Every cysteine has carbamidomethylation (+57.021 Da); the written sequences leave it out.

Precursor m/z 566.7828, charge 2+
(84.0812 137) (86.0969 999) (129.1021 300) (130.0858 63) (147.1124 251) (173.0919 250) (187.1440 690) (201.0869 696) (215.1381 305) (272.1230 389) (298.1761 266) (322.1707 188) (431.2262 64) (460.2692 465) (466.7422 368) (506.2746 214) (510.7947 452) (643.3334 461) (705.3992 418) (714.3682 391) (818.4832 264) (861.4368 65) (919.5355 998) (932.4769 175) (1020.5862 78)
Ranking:
* AEAFAHMISR, 0.99
Modified residues: none | Formula: C49H77N15O14S | Calculated mass: 1131.5495 Da | Share of listed intensity explained: 48% | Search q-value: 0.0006 | Protein: NAD+-dependent succinate semialdehyde dehydrogenase (sad-II, Q88I50) | Protein positions: 69-78 | Taxon: Pseudomonas putida | Stretches of unproven order: A1-E2, M7-R10
Assigned peaks: 86.0969 immonium L/I | 173.0919 a2 | 201.0869 b2 | 272.1230 b3 | 322.1707 y5^2+ | 431.2262 y7^2+ | 466.7422 y8^2+ | 506.2746 y4 | 643.3334 y5 | 714.3682 y6 | 861.4368 y7 | 932.4769 y8

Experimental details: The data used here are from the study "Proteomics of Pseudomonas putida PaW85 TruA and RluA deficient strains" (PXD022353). Derived from Pseudomonas putida KT2440. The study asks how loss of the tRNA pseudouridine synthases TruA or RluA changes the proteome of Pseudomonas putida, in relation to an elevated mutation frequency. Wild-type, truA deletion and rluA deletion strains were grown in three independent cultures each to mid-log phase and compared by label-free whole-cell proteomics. Recorded for this sample: strain: PaW85 (KT2440 isogenic); material: whole cells; genotype: truA deletion; medium: M9 glucose + casamino acids; time: mid-log phase. Enzyme used for proteolysis: trypsin. Instrument for these spectra: LTQ Orbitrap XL.